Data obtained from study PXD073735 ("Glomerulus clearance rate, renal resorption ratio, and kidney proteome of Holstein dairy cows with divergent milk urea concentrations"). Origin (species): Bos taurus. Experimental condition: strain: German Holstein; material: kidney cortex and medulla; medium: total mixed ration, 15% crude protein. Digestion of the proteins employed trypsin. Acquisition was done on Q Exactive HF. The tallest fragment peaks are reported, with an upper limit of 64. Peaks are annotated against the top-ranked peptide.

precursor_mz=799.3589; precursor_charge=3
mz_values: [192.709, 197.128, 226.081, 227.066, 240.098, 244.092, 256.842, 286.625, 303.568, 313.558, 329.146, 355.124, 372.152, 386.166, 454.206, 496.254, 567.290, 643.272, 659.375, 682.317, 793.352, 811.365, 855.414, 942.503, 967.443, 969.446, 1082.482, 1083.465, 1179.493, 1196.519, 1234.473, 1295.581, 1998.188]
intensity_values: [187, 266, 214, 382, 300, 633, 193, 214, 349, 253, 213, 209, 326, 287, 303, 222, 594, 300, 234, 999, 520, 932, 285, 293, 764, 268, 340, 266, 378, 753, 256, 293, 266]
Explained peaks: {"454.21": "y3 +RC(+47.98)K", "567.29": "y4 +L", "682.32": "y5 +D", "811.37": "y6 +E", "967.44": "y8 +GV", "1082.48": "y9 +D", "1196.52": "y10 +N", "1295.58": "y11 +V", "244.09": "b2 +DQ", "372.15": "b3 +Q", "643.27": "b6 +EAA", "855.41": "b8 +LV", "1179.49": "y10-17", "226.08": "b2-18", "227.07": "b2-17", "355.12": "b3-17", "1083.47": "b10-18", "793.35": "prec-18^3+", "329.15": "internal QEA", "386.17": "internal QQE"}
Suggested sequence: DQQEAALVDMVNDGVEDLRC(+47.98)K
Estimated confidence: about even
Observed mass: 2395.055 Da